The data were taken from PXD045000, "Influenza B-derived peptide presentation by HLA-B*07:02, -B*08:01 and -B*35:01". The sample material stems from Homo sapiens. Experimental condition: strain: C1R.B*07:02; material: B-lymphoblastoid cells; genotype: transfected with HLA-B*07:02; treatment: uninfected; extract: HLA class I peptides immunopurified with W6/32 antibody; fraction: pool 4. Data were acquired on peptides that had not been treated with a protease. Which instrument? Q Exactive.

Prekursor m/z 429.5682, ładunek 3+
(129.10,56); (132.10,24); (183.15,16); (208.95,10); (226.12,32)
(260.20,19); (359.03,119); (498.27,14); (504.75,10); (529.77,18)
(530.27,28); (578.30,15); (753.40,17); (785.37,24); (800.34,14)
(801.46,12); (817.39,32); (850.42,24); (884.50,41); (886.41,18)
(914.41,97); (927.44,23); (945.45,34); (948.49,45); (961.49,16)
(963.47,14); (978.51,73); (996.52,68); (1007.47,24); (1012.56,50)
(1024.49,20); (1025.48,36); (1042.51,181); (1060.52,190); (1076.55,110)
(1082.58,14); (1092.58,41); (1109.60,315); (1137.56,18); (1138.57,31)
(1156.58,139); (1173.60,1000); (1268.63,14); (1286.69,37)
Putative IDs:
#1 LPQM[+15.9949]ARANEKL	0.99
Modifications: oxidation on M4; Monoisotopic mass: 1285.6813 Da; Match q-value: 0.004; From protein: NOP protein chaperone 1 (NOPCHAP1, Q8N5I9); Protein positions: 76-86; Taxon: Homo sapiens; Observed mass: 1285.683 Da
Peaks accounted for:
132.10,y1 +L
260.20,y2 +K
801.46,y7
948.49,y8 +M[+15.9949]
1076.55,y9 +Q
1173.60,y10 +P
578.30,b10^2
884.50,y8-CH4SO
1012.56,y9-CH4SO
529.77,y9-H2O^2
530.27,y9-NH3^2
1109.60,y10-CH4SO
1156.58,y10-NH3
1138.57,b10-NH3
183.15,a2
1286.69,parent
226.12,internal PQ